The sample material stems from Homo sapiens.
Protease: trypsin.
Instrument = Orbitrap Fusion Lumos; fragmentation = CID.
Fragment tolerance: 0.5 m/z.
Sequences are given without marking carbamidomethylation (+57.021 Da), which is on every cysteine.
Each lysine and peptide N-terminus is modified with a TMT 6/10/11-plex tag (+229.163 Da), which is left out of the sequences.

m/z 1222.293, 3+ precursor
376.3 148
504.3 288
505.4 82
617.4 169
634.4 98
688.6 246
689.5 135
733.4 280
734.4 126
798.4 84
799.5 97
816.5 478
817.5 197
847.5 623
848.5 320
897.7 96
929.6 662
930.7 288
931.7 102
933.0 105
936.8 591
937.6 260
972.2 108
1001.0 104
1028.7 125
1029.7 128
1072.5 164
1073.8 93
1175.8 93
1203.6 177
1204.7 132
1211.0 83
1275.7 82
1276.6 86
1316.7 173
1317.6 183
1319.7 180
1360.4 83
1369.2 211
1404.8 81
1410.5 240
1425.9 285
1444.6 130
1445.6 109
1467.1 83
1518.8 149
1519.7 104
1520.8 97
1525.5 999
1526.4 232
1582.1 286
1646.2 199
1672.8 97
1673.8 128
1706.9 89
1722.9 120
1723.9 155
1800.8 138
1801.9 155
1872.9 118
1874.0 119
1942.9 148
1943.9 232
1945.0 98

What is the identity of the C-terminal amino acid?
That is lysine (K).

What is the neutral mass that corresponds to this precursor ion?
3663.857 Da, calculated as (m/z − 1.00728) × 3.

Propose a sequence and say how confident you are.
STSEVNPQMLQDLQAAGFDEDMVIQALQK
Estimated confidence: 0.99
Could also be: n/a

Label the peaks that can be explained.
y1 at 376.3, y2 at 504.3, y3 at 617.4, b4 at 634.4, y4 at 688.6, y4 isotope at 689.5, b5 at 733.4, b5 isotope at 734.4, y5-H2O at 798.4, y5-NH3 at 799.5, y5 at 816.5, y5 isotope at 817.5, b6 at 847.5, b6 isotope at 848.5, y14++ at 897.7, y6 at 929.6, y6 isotope at 930.7, y15++ at 933.0, b15++ at 936.8, b16++ at 972.2, b17++ at 1001.0, y7 at 1028.7, b8 at 1072.5, b9 at 1203.6, b9 isotope at 1204.7, b10 at 1316.7, b11 at 1444.6, b11 isotope at 1445.6, y24++ at 1467.1, y11 at 1518.8, y11 isotope at 1519.7, b13 at 1672.8, y13 at 1722.9, y13 isotope at 1723.9, b14 at 1800.8, b14 isotope at 1801.9, b16 at 1942.9

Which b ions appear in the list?
b4, b5, b6, b8, b9, b10, b11, b13, b14, b15, b16 and b17.

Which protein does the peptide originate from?
Serine/threonine-protein kinase LATS1 (LATS1, O95835), residues 97 to 125.

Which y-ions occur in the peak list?
y1, y2, y3, y4, y5, y6, y7, y11, y13, y14, y15 and y24.